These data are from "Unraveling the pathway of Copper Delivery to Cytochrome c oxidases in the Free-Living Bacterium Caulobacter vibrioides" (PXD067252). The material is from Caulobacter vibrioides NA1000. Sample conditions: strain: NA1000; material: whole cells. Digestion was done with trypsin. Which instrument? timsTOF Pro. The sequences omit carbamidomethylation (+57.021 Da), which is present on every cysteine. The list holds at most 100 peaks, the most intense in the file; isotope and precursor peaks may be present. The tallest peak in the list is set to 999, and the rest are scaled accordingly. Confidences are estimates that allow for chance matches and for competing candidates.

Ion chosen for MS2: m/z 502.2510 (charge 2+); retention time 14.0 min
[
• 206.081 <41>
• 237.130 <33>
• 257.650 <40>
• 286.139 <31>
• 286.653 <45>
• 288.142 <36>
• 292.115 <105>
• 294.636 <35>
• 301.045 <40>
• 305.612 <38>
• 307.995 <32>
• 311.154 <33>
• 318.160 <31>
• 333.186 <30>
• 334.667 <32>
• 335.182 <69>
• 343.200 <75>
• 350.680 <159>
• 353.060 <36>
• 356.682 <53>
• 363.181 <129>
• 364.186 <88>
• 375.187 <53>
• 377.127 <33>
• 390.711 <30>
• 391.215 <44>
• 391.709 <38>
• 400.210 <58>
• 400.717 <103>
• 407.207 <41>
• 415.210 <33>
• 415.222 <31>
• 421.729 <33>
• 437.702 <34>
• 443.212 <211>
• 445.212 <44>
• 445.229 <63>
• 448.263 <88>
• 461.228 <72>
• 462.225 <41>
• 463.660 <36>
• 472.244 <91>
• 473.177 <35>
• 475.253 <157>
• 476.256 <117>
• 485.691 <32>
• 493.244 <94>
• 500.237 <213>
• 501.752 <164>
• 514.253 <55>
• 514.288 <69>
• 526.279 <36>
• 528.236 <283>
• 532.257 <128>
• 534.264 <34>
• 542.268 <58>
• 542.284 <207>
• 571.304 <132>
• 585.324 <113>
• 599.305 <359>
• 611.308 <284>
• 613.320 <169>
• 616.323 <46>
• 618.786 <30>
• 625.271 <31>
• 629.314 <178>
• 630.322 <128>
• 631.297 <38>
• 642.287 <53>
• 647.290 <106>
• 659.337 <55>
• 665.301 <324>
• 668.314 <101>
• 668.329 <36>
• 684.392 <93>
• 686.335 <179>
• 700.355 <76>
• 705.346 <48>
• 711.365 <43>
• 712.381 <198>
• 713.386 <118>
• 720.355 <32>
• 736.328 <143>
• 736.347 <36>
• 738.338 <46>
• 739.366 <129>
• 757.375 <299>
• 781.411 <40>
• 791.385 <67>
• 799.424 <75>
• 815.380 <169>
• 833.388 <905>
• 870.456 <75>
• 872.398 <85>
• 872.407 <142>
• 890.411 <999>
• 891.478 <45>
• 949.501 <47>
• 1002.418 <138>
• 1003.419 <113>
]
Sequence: IGPAHHVSAD
Estimated confidence: very strong
Chemical formula: C43H66N14O14
Calculated mass: 1002.4883 Da
Mass error: -0.8 ppm
Organism: Caulobacter vibrioides
Observed mass: 1002.487 Da
Peptide ends: one end was not made by the enzyme
Residues the ladder does not order: none
Assignments:
| m/z | ion |
|---|---|
| 292.115 | y3 |
| 528.236 | y5 |
| 665.301 | y6 |
| 736.328 | y7 |
| 833.388 | y8 |
| 890.411 | y9 |
| 613.320 | b6 |
| 712.381 | b7 |
| 799.424 | b8 |
| 400.210 | b8^2 |
| 870.456 | b9 |
| 647.290 | y6-H2O |
| 815.380 | y8-H2O |
| 872.398 | y9-H2O |
| 781.411 | b8-H2O |
| 391.215 | b8-H2O^2 |
| 585.324 | a6 |
| 684.392 | a7 |
| 493.244 | p-H2O^2 |
| 443.212 | int(PAHH) |
| 445.229 | int(AHHV) |
| 461.228 | int(HHVS) |
| 542.284 | int(PAHHV) |
| 629.314 | int(PAHHVS) |
| 630.322 | int(PAHHVS) M+1 |
| 713.386 | b7 M+1 |